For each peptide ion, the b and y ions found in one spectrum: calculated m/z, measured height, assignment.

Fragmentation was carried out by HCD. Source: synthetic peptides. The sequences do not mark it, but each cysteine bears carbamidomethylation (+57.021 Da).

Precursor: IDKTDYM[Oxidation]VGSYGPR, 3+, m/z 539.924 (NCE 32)
136.59	1	y2^2+
175.12	28	y1
229.12	89	b2
246.63	25	y4^2+
272.17	42	y2
287.15	2	b5^2+
290.15	9	y5^2+
318.66	3	y6^2+
329.19	188	y3
357.21	15	b3
368.19	8	y7^2+
368.68	35	b6^2+
441.71	14	y8^2+
442.20	108	b7^2+
458.26	11	b4
491.73	11	b8^2+
492.26	194	y4
523.24	9	y9^2+
563.76	2	b10^2+
573.29	52	b5
579.29	308	y5
631.28	3	y11^2+
636.31	999	y6
695.33	69	y12^2+
722.33	2	b13^2+
735.38	437	y7
736.35	256	b6
752.84	142	y13^2+
882.41	27	y8
883.39	120	b7
982.46	15	b8
1045.48	19	y9
1126.51	2	b10
1160.50	19	y10
1261.55	26	y11

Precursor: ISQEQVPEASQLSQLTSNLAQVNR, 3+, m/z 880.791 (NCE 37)
175.12	432	y1
201.12	243	b2
289.16	272	y2
329.18	219	b3
388.23	258	y3
458.22	73	b4
516.29	325	y4
586.28	180	b5
587.33	507	y5
685.35	402	b6
700.41	241	y6
814.45	261	y7
901.48	549	y8
1002.53	999	y9
1115.62	466	y10
1330.71	316	y12
1443.79	68	y13

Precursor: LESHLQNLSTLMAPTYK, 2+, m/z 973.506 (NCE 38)
147.11	241	y1
243.13	39	b2
310.18	499	y2
411.22	165	y3
467.22	361	b4
508.28	999	y4
579.31	305	y5
580.31	280	b5
708.37	134	b6
710.35	91	y6
822.41	202	b7
823.44	121	y7
924.49	29	y8
935.49	237	b8
1011.52	98	y9
1022.53	74	b9
1123.57	70	b10
1236.66	99	b11
1238.64	28	y11
1366.70	36	y12
1479.79	35	y13

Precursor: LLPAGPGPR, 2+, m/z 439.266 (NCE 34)
175.12	14	y1
213.63	19	y4^2+
227.18	83	b2
242.14	11	y5^2+
272.17	14	y2
277.66	2	y6^2+
324.23	3	b3
326.18	687	y7^2+
329.19	24	y3
382.72	7	y8^2+
426.25	163	y4
483.27	737	y5
554.30	707	y6
651.36	999	y7
764.44	9	y8

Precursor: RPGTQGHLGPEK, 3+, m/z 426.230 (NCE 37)
147.11	381	y1
254.16	84	b2
276.16	75	y2
299.16	17	b6^2+
311.18	74	b3
340.69	55	y6^2+
367.69	865	b7^2+
373.21	286	y3
412.23	186	b4
424.23	134	b8^2+
430.23	538	y4
452.74	533	b9^2+
501.27	21	b10^2+
540.29	235	b5
543.31	267	y5
565.79	25	b11^2+
597.31	999	b6
680.37	30	y6
734.37	588	b7
737.39	60	y7
847.45	64	b8
904.47	121	b9

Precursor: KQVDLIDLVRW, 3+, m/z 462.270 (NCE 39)
205.10	65	y1
236.13	12	b4^2+
257.16	127	b2
287.18	11	y4^2+
292.67	4	b5^2+
356.23	200	b3
361.20	212	y2
460.27	548	y3
471.26	364	b4
573.35	511	y4
584.34	639	b5
688.38	999	y5
697.42	29	b6
801.46	46	y6
812.45	45	b7

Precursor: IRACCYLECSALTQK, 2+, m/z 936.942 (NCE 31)
147.11	93	y1
275.17	43	y2
376.22	73	y3
489.30	23	y4
533.74	28	b8^2+
824.35	43	b6
936.45	999	y8
937.44	291	b7
1066.48	64	b8
1226.51	22	b9
1384.58	81	b11
1497.66	57	b12

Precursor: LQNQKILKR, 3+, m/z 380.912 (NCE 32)
175.12	670	y1
208.65	22	y3^2+
242.15	138	b2
265.19	37	y4^2+
303.21	345	y2
329.24	75	y5^2+
356.19	19	b3
393.27	59	y6^2+
416.30	985	y3
450.29	400	y7^2+
514.32	89	y8^2+
529.38	999	y4
657.48	572	y5
725.43	11	b6
785.54	162	y6
899.58	31	y7

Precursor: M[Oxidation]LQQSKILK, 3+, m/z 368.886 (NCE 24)
147.11	840	y1
187.14	61	y3^2+
251.19	72	y4^2+
260.20	442	y2
261.13	129	b2
294.71	262	y5^2+
358.74	246	y6^2+
366.69	52	b6^2+
373.28	563	y3
389.19	103	b3
422.77	860	y7^2+
479.31	999	y8^2+
501.38	130	y4
517.24	45	b4
588.41	226	y5
604.28	52	b5
716.47	258	y6
732.37	72	b6
845.45	88	b7

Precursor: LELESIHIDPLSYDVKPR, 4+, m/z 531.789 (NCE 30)
175.12	25	y1
243.13	686	b2
250.17	170	y4^2+
272.17	146	y2
307.68	65	y5^2+
356.22	25	b3
389.22	151	y6^2+
400.27	148	y3
411.72	12	b7^2+
432.73	140	y7^2+
480.59	154	y12^3+
485.26	11	b4
489.27	16	y8^2+
499.34	185	y4
518.29	30	y13^3+
525.78	13	b9^2+
537.80	281	y9^2+
547.30	209	y14^3+
590.31	189	y15^3+
595.31	103	y10^2+
614.36	232	y5
628.01	999	y16^3+
651.86	99	y11^2+
671.02	237	y17^3+
674.36	25	b12^2+
720.39	244	y12^2+
776.93	28	y13^2+
777.43	184	y6
820.44	111	y14^2+
822.44	19	b7
864.46	281	y7
884.97	82	y15^2+
977.54	13	y8
1050.55	11	b9
1074.59	52	y9
1147.60	10	b10
1189.62	34	y10

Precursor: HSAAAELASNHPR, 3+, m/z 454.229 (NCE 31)
175.12	153	y1
225.10	191	b2
262.14	76	y4^2+
272.17	361	y2
284.13	53	b6^2+
305.66	136	y5^2+
341.17	243	y6^2+
367.17	118	b4
376.19	69	b8^2+
397.72	131	y7^2+
409.23	177	y3
438.21	247	b5
462.24	72	y8^2+
497.76	84	y9^2+
523.27	257	y4
533.28	78	y10^2+
567.25	999	b6
568.79	58	y11^2+
610.31	857	y5
612.31	119	y12^2+
680.34	343	b7
681.34	901	y6
751.37	99	b8
794.43	197	y7
952.45	54	b10
994.51	56	y9

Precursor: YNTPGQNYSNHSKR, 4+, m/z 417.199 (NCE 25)
175.12	139	y1
264.16	71	y4^2+
278.11	389	b2
297.82	28	y7^3+
303.21	29	y2
321.18	97	y5^2+
335.83	16	y8^3+
364.69	640	y6^2+
378.52	13	y9^3+
379.16	415	b3
390.25	142	y3
429.88	222	y11^3+
446.23	769	y7^2+
463.56	79	y12^3+
476.21	46	b4
503.25	999	y8^2+
527.30	102	y4
533.24	131	b5
567.28	46	y9^2+
595.79	97	y10^2+
641.35	73	y5
644.31	92	y11^2+
661.29	53	b6
728.38	154	y6
775.34	34	b7
891.44	20	y7

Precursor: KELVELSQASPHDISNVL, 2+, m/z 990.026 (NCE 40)
132.10	91	y1
231.17	100	y2
258.14	999	b2
371.23	937	b3
470.30	579	b4
543.30	61	b10^2+
599.34	379	b5
660.35	114	b12^2+
660.36	114	y6
712.42	232	b6
717.86	307	b13^2+
797.42	162	y7
799.46	136	b7
894.47	192	y8
927.51	102	b8
981.50	100	y9
998.55	166	b9
1085.58	264	b10